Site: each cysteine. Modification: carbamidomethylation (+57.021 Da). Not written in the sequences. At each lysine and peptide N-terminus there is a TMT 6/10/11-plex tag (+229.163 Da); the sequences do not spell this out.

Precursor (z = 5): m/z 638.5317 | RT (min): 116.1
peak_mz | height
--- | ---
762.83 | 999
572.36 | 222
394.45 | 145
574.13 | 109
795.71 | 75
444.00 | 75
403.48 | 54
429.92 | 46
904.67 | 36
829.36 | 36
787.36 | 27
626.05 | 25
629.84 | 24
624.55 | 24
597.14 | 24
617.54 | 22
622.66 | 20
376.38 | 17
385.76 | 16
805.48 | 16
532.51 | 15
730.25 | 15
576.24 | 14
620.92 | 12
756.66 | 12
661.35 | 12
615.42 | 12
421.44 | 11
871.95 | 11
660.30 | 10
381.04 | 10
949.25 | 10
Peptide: AQM(+15.99)QTVPNAGHWIHADRPQDFIAAIR
Conf.: weak
Lower-ranked matches: HIEPELAGRDSPIRAEM(+15.99)PGNLQHYGR (very weak)
Identified fragments for the first candidate: y_7-18^2 or b_5-18^2 394.45, y_20^3 762.83, y_22^3 829.36, b_6 904.67

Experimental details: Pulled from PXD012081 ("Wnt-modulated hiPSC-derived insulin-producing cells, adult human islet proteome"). The sample analysed here came from Homo sapiens. Conditions of this sample: run type: fraction series; material: hiPSC-derived pancreatic endocrine cells and adult pancreatic islets (mixed in TMT pool); extract: basic pH reversed-phase peptide fraction. For digestion, trypsin was used. Fragmentation was carried out by CID, with Orbitrap Fusion as the instrument. Fragment m/z values are accurate only to about 0.5.